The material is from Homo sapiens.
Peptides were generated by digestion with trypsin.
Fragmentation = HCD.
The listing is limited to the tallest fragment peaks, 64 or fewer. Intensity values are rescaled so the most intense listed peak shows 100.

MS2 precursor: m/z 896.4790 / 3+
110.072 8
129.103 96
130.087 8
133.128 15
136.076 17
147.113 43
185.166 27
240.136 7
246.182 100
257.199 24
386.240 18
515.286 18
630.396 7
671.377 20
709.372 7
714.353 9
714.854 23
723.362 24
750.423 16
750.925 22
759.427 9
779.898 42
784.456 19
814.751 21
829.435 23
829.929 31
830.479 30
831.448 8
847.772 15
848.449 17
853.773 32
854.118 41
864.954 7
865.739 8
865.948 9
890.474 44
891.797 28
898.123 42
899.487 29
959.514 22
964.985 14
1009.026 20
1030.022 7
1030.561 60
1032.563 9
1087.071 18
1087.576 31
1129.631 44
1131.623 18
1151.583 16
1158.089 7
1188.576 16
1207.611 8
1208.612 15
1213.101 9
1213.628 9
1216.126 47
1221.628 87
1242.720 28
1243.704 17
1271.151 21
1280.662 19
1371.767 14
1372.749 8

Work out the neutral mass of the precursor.
2686.415 Da, i.e. (m/z − 1.00728) × 3.

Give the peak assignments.
m/z 147.113: y1 +K
m/z 246.182: y2 +V
m/z 630.396: y5 +RLD
m/z 759.427: y6 +E
m/z 830.479: y7 +A
m/z 959.514: y8 +E
m/z 1030.561: y9 +A
m/z 1129.631: y10 +V
m/z 1242.720: y11 +I
m/z 1371.767: y12 +E
m/z 750.423: y13^2 +K
m/z 1009.026: y18^2
m/z 1087.071: y20^2 +GV
m/z 1151.583: y21^2 +E
m/z 1216.126: y22^2 +E
m/z 853.773: y23^3 +K
m/z 257.199: b2 +KK
m/z 129.103: b2^2
m/z 386.240: b3 +E
m/z 515.286: b4 +E
m/z 671.377: b6 +GV
m/z 784.456: b7 +I
m/z 899.487: b8 +D
m/z 1188.576: b11 +SSD
m/z 723.362: b13^2 +KE
m/z 779.898: b14^2 +I
m/z 829.435: b15^2 +V
m/z 864.954: b16^2 +A
m/z 964.985: b18^2 +EA
m/z 1221.628: b22^2
m/z 1271.151: b23^2 +V
m/z 130.087: y1-17
m/z 1207.611: y22-17^2
m/z 714.353: b13-18^2
m/z 714.854: b13-17^2
m/z 1213.101: b22-17^2
m/z 890.474: precursor-18^3
m/z 750.925: y13^2 13C
m/z 829.929: b15^2 13C
m/z 1087.576: y20^2 13C

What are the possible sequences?
KKEEGVIDSSDKEIVAEAERLDVK
Match confidence: 0.99